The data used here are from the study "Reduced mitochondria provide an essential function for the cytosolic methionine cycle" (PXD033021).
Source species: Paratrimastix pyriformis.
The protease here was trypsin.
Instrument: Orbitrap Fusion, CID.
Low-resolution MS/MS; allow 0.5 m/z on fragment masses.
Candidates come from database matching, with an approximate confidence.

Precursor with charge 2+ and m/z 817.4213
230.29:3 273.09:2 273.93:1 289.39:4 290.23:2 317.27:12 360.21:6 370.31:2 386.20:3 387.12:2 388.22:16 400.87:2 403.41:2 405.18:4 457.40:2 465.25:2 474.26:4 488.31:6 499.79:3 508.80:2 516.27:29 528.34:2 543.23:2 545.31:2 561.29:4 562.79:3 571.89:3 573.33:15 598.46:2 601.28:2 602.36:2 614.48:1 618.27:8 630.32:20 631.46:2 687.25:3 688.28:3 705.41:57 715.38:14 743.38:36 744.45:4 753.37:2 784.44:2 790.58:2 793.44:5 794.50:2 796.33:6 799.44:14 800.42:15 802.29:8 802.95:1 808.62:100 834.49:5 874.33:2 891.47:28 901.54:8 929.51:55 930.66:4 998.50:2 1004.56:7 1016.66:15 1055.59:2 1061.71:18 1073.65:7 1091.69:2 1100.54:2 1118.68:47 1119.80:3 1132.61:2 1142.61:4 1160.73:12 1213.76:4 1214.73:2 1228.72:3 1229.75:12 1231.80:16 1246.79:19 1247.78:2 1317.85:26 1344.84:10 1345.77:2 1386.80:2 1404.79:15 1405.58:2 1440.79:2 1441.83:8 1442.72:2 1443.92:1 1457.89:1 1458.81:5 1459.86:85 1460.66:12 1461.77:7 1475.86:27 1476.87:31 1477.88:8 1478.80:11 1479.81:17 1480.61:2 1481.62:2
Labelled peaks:
ion	m/z
y3 +LDR	403.41
y4 +A	474.26
y5 +S	561.29
y6 +G	618.27
y7 +S	705.41
y8 +E	834.49
y9 +G	891.47
y10 +L	1004.56
y11 +G	1061.71
y12 +G	1118.68
y13 +Q	1246.79
y14 +A	1317.85
b1 +(tmt)-S	317.27
b2 +A	388.22
b3 +Q	516.27
b4 +G	573.33
b5 +G	630.32
b6 +L	743.38
b7 +G	800.42
b8 +E	929.51
b9 +S	1016.66
b10 +G	1073.65
b11 +S	1160.73
b12 +A	1231.80
b13 +L	1344.84
b14 +D	1459.86
y3-NH3	386.20
y5-H2O	543.23
y6-NH3	601.28
y13-H2O	1228.72
y13-NH3	1229.75
b2-H2O	370.31
b11-H2O	1142.61
b12-H2O	1213.76
b14-H2O	1441.83
a1	289.39
a2	360.21
a3	488.31
a6	715.38
a8	901.54
a11	1132.61
prec-H2O++	808.62
b5 isotope	631.46
b6 isotope	744.45
b8 isotope	930.66
y12 isotope	1119.80
y13 isotope	1247.78
b13 isotope	1345.77
Putative peptide: (tmt)-SAQGGLGESGSALDR - confident
Molecular formula: C63[13C]4H113N20[15N]O26 | Mass error: +0.6 ppm | Backbone bonds with an ion: 14 of 14 | Protein: t-SNARE coiled-coil homology domain-containing protein (PAPYR_1456, A0ABQ8URN9) | Organism: Paratrimastix pyriformis